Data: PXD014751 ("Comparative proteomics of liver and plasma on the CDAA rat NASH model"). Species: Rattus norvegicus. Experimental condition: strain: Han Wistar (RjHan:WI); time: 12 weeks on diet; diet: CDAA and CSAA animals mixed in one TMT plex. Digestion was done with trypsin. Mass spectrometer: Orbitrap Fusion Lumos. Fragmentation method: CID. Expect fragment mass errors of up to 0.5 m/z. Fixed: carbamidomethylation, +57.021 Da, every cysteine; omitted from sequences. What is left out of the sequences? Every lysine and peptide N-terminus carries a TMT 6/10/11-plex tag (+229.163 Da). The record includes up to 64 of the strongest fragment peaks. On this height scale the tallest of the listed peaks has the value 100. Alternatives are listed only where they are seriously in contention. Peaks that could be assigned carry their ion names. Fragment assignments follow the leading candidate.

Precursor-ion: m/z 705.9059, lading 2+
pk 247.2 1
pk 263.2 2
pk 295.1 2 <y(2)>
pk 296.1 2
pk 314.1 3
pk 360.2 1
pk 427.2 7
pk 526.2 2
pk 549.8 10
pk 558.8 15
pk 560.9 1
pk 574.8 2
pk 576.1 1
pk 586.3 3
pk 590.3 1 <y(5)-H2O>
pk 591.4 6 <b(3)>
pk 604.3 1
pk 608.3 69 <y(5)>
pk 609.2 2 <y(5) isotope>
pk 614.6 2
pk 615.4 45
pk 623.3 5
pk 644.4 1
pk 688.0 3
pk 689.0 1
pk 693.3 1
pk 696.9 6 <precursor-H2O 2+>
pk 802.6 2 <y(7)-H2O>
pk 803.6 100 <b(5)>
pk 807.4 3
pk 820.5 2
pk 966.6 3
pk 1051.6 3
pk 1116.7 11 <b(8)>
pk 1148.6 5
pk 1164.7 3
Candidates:
1. YVVLVPSELY (0.75)